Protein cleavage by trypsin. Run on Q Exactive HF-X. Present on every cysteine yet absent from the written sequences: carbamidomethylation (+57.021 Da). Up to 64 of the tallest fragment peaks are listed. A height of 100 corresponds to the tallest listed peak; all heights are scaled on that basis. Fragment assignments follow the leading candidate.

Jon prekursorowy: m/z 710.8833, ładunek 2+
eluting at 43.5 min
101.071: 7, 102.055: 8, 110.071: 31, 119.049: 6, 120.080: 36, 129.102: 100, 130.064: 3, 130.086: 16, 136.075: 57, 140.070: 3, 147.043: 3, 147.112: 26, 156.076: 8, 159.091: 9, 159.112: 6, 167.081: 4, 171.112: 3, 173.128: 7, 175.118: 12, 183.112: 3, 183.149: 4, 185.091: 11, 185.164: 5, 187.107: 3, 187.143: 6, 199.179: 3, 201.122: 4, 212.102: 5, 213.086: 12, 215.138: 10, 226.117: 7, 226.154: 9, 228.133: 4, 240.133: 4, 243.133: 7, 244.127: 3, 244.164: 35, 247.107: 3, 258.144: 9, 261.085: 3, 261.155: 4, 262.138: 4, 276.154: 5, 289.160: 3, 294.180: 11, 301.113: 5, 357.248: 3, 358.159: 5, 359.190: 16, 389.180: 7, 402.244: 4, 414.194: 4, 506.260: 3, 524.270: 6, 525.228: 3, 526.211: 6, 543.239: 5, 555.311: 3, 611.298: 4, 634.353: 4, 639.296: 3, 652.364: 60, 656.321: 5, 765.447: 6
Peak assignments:
147.112 y1 +K
262.138 y2 +D
359.190 y3 +P
555.311 y5 +PV
652.364 y6 +P
765.447 y7 +I
243.133 b2 +IE
358.159 b3 +D
543.239 b5 +AN
656.321 b6 +L
129.102 y1-H2O
130.086 y1-NH3
244.127 y2-H2O
634.353 y6-H2O
525.228 b5-H2O
526.211 b5-NH3
639.296 b6-NH3
215.138 a2
294.180 PPV internal
301.113 DAN internal
414.194 DANL internal
506.260 PPVPD internal
102.055 immonium E
Best match: IEDANLIPPVPDK
Confidence: 99%
Alternatives: nothing close
Chemical formula: C64H105N15O21 | Bond coverage: 9 of 12 | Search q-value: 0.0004 | Measured neutral mass: 1419.752 Da